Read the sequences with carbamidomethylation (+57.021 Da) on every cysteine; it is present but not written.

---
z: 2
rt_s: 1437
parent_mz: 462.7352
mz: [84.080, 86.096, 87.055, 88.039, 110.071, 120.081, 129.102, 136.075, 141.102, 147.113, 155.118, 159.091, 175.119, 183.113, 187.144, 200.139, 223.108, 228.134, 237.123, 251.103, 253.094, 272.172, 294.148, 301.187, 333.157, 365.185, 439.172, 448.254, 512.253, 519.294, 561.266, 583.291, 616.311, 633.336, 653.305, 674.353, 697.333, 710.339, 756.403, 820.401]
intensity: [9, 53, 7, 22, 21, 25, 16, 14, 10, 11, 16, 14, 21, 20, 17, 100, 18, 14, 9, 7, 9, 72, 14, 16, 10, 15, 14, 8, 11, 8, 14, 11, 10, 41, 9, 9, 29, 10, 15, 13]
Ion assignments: {"y1 +K": 147.113, "y2 +M[Oxidation]": 294.148, "y3 +A": 365.185, "y4 +F": 512.253, "y5 +A": 583.291, "y6 +N": 697.333, "b2 +NI": 228.134, "y1-H2O": 129.102, "y3-CH4SO": 301.187, "y4-CH4SO": 448.254, "y5-CH4SO": 519.294, "y6-CH4SO": 633.336, "a1": 87.055, "a2": 200.139, "int. NAF": 333.157, "immonium K-NH3": 84.080, "immonium L/I": 86.096, "immonium F": 120.081}
Peptide candidates:
1. NINAFAM[Oxidation]K (confidence 0.99)
Formula: C40H65N11O12S; Mass error: +2.5 ppm; Share of listed intensity explained: 52%; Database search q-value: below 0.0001; Protein: Nucleolar protein 56 (TGME49_247470, A0A125YGZ7); Protein's organism: Toxoplasma gondii

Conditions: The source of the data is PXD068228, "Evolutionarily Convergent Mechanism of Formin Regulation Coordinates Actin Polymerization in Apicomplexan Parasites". The sample comes from Toxoplasma gondii ME49. Digestion protease: trypsin. MS used: Orbitrap Eclipse.